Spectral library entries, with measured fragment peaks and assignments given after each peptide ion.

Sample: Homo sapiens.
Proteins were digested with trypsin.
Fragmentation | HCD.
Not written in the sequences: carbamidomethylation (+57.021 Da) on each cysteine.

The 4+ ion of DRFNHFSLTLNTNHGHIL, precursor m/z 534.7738
147.113	43.7%
155.119	14.1%
159.093	12.4%
159.114	14.1%
171.113	15.2%
173.129	100.0%
175.119	71.5%
183.114	17.2%
183.150	22.0%
185.166	20.1%
187.144	23.4%
195.090	17.8%
197.129	18.2%
200.140	45.3%
201.124	51.3%
211.145	14.3%
213.550	12.5%
215.139	22.1%
221.130	12.3%
227.176	14.3% = y2-H2O+
228.136	11.7%
233.166	13.2%
234.146	17.1%
235.109	11.6%
245.187	11.6% = y2+
251.151	13.4%
288.204	22.3%
313.148	13.2%
321.660	77.1%
335.658	54.8% = b5++
395.193	11.7%
409.188	27.6% = b6++
435.770	61.2%
443.703	27.4% = b7-H2O++
452.708	46.8% = b7++
458.312	22.0%
500.247	17.6% = b8-H2O++
509.249	16.1% = b8++
542.260	13.0%
545.305	15.9%
547.312	14.8%
550.772	47.8% = b9-H2O++
556.273	12.9%
559.774	18.6% = b9++
616.311	18.6% = b10++
625.297	11.3%
642.316	20.7% = a5+
653.288	14.5% = b5-NH3+
660.403	26.8%
670.308	74.9% = b5+
673.336	13.0% = b11++
674.353	28.6% = y17+++
738.372	12.0%
745.389	29.7%
746.385	39.9%
769.381	17.1%
773.479	11.7%
774.368	11.2%
845.453	13.7%
847.417	13.3%
870.541	51.1%
905.463	15.1% = y8+
931.494	19.8%
932.489	28.9%
Confidence: near certain, 99%

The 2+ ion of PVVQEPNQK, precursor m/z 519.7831
72.082	12.7% = imm(V)
84.045	3.9% = imm(E-H2O)
84.082	11.6% = imm(K-NH3)
86.097	50.0%
87.056	2.6% = imm(N)
87.080	2.4%
101.072	3.4% = imm(Q)
102.056	4.2% = imm(E)
110.072	6.0%
112.087	2.6%
120.081	1.9%
127.050	2.7%
128.071	2.9%
129.103	10.1% = y1-H2O+
130.087	4.6% = y1-NH3+
136.062	7.3%
136.076	3.3%
147.113	8.3% = y1+
152.057	2.8%
167.056	2.1%
169.062	3.7%
169.134	48.3% = a2+
172.072	3.6%
173.129	2.9%
175.119	4.9%
187.072	14.3%
197.129	33.5% = b2+
200.140	2.1%
212.104	2.4%
215.140	7.8%
228.134	2.7%
240.135	5.0%
243.133	3.6%
244.166	15.5%
254.150	4.1%
258.145	5.6% = y2-NH3+
275.172	2.5% = y2+
276.166	6.6%
296.198	4.9% = b3+
299.063	7.4%
322.162	13.1%
340.162	4.7% = internal-PNQ
370.689	100.0%
424.257	2.1% = b4+
431.237	6.3%
468.258	2.6% = y4-H2O+
469.246	4.2% = y4-NH3+
486.269	23.0% = y4+
501.698	3.6%
546.265	3.6%
553.299	3.0% = b5+
565.308	5.1%
597.303	5.0% = y5-H2O+
615.309	4.0% = y5+
633.287	1.9%
643.317	22.2%
723.349	2.0%
726.342	4.7% = y6-NH3+
740.370	33.2%
743.365	4.5% = y6+
796.345	3.0%
837.403	2.2%
842.440	15.3% = y7+
941.510	3.8% = y8+
Confidence: near certain, 99%

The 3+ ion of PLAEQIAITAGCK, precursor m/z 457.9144
99.056	10.5%
101.071	11.3% = imm(Q)
102.056	30.5% = imm(E)
110.072	16.2%
113.071	10.2%
117.067	12.1%
120.081	100.0%
128.071	10.5%
129.066	12.4%
129.103	87.9% = y1-H2O+
130.065	18.9%
130.087	45.9% = y1-NH3+
131.082	19.6%
136.076	30.0%
143.118	11.1%
145.061	10.8%
147.113	99.3% = y1+
157.134	14.6%
159.077	22.4%
175.119	23.6%
183.149	14.3% = a2+
185.165	13.6%
189.066	51.5%
197.129	32.4%
199.181	12.3%
204.135	11.7%
211.144	13.6% = b2+
213.380	14.7%
215.140	34.0%
217.056	15.1%
226.119	10.8%
237.124	20.6%
244.167	10.2%
248.161	31.7%
253.097	10.6%
258.145	10.7%
259.097	27.9%
262.140	45.1%
268.101	34.4%
282.182	14.1% = b3+
288.136	10.8%
307.144	18.2% = y2+
322.188	15.6%
355.685	15.1%
361.244	17.4%
364.166	31.5% = y3+
375.225	32.3%
411.223	17.2% = b4+
423.224	10.1%
428.251	11.7%
435.204	23.4% = y4+
448.255	15.2%
474.286	20.6%
524.272	17.4%
536.252	57.7% = y5+
539.284	39.9% = b5+
611.317	12.7%
649.340	40.3% = y6+
652.368	16.9% = b6+
671.340	17.4%
682.357	25.8%
720.368	18.1% = y7+
723.404	11.1% = b7+
814.504	11.4%
Confidence: near certain, 99%

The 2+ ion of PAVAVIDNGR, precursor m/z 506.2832
70.066	87.1% = imm(P)
72.082	88.1% = imm(V)
74.061	5.7%
84.045	15.5%
84.082	26.5%
86.097	85.3% = imm(L/I)
87.056	6.2% = imm(N)
88.040	4.3% = imm(D)
101.072	7.4%
102.056	12.6%
110.072	29.1%
112.087	7.5% = imm(R-NH3)
120.081	27.5%
127.087	5.5%
129.103	17.6%
130.066	4.6%
130.087	9.8%
131.119	3.9%
136.076	19.4%
138.056	9.7%
141.103	45.6% = a2+
143.118	9.7% = internal-AV-CO
147.113	12.5%
155.082	5.9%
158.093	4.5% = y1-NH3+
169.098	100.0% = b2+
169.134	3.5%
171.114	7.3% = internal-AV
175.120	24.7% = y1+
183.113	7.7%
186.124	8.3%
197.093	10.1%
201.123	9.1%
204.135	11.0%
214.119	21.9%
226.119	4.1%
231.098	6.0%
234.123	5.0%
237.135	3.6%
240.135	3.9%
242.151	4.7% = internal-AVA
268.167	28.6% = b3+
278.082	5.0%
288.204	7.9%
311.210	7.6% = a4+
316.168	3.8%
339.204	20.5% = b4+
346.184	26.3% = y3+
417.248	4.6%
438.272	3.7% = b5+
439.692	4.7%
449.250	10.6% = y9-NH3++
461.213	10.0% = y4+
531.292	4.7%
574.296	22.4% = y5+
580.279	9.5%
651.314	15.2%
673.364	21.3% = y6+
707.377	3.4%
744.402	37.0% = y7+
798.382	13.6%
843.471	21.0% = y8+
912.430	4.3%
914.508	10.6% = y9+
Confidence: near certain, 99%

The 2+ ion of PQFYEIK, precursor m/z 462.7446
69.071	1.8%
70.066	100.0% = imm(P)
72.082	39.7%
74.061	4.3%
84.045	12.0% = imm(E-H2O)
84.082	23.6% = imm(K-NH3)
86.097	62.2% = imm(L/I)
87.056	3.6%
88.040	2.1%
101.072	7.8% = imm(Q)
102.056	8.6% = imm(E)
104.054	3.0%
107.050	2.8%
110.072	14.6%
112.087	3.5%
115.087	17.5%
120.081	18.8% = imm(F)
127.088	2.0%
128.071	2.0%
129.066	2.7%
129.103	27.2% = y1-H2O+
130.087	18.4% = y1-NH3+
136.076	23.9% = imm(Y)
143.118	8.9%
147.113	29.0% = y1+
157.134	2.0%
171.113	4.1%
173.129	2.6%
175.120	11.1%
197.130	3.5%
198.124	8.2% = a2+
200.140	1.8%
201.124	3.3%
215.139	3.2%
226.120	24.4% = b2+
242.188	2.2% = y2-H2O+
260.198	18.7% = y2+
276.134	2.3% = internal-QF
283.145	5.2% = internal-FY-CO
288.204	2.6%
293.114	5.7% = internal-YE
310.178	2.2%
311.141	6.1% = internal-FY
341.211	3.2%
346.828	3.6%
359.029	3.6%
364.840	2.6%
371.231	4.4% = y3-H2O+
373.188	7.6% = b3+
389.242	2.3% = y3+
405.213	2.1% = y6-H2O++
416.906	4.3%
422.172	3.0% = internal-FYE-H2O
440.183	7.6% = internal-FYE
454.237	2.9% = precursor-NH3++
508.258	2.0% = a4+
536.256	2.6% = b4+
550.227	1.8%
551.220	2.0%
552.304	4.2% = y4+
665.295	2.5% = b5+
699.373	7.4% = y5+
810.406	2.8% = y6-NH3+
827.432	2.8% = y6+
Confidence: near certain, 99%